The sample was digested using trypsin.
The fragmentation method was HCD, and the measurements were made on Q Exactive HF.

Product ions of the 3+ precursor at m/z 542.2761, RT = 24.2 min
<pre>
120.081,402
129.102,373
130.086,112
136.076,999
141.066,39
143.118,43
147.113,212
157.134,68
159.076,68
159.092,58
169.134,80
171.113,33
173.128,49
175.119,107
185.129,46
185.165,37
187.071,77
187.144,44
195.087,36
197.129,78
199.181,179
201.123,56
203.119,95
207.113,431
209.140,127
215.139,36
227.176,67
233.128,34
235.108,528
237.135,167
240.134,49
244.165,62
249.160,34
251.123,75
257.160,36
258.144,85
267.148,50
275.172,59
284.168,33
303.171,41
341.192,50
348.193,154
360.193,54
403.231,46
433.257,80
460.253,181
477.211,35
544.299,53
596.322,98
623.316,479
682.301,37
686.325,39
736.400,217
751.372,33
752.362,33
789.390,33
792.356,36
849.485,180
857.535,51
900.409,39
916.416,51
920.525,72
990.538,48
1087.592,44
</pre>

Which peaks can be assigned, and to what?
129.102 is y1-18, 130.086 is y1-17, 136.076 is imm. Y, 147.113 is y1, 209.140 is a2, 237.135 is b2, 267.148 is y2-17, 284.168 is y2, 341.192 is y3, 360.193 is internal-PVY, 433.257 is b4, 596.322 is b5, 686.325 is y6, 916.416 is y8

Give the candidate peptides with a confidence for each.
HVPVYITEDMVGHK
Confidence: 99%